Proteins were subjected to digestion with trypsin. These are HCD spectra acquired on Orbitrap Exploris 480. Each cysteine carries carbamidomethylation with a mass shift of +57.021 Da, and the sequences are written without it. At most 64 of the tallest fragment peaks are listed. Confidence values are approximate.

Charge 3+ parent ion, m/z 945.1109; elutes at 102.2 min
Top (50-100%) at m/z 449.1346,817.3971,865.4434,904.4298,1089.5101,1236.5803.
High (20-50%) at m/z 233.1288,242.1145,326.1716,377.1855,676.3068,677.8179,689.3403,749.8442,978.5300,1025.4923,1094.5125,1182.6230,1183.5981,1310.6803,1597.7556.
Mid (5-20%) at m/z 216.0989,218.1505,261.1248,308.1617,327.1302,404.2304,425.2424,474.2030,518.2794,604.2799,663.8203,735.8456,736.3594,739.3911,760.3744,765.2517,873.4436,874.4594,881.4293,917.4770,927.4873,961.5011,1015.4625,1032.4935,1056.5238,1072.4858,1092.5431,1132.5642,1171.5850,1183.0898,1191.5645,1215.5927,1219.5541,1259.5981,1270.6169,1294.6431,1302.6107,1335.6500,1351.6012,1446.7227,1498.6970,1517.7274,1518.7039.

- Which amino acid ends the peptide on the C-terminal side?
  It is lysine (K).

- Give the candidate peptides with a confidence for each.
  SGPYGM[Oxidation]LFRPDNFVFGQSGAGNNWAK
Certainty: 0.99
Also possible: none

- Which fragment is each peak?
  218.1505 is y2+; 404.2304 is y3+; 518.2794 is y4+; 689.3403 is y6+; 760.3744 is y7+; 817.3971 is y8+; 904.4298 is y9+; 1032.4935 is y10+; 1089.5101 is y11+; 1236.5803 is y12+; 1335.6500 is y13+; 242.1145 is b3+; 1025.4923 is b9+; 1351.6012 is b12+; 676.3068 is b12++; 1498.6970 is b13+; 749.8442 is b13++; 1597.7556 is b14+; 1015.4625 is y10-NH3+; 1072.4858 is y11-NH3+; 1219.5541 is b11-H2O+; 216.0989 is internal QS; 233.1288 is internal PY-CO; 261.1248 is internal PY; 327.1302 is internal PDN; 474.2030 is internal PDNF

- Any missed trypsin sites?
  It has none.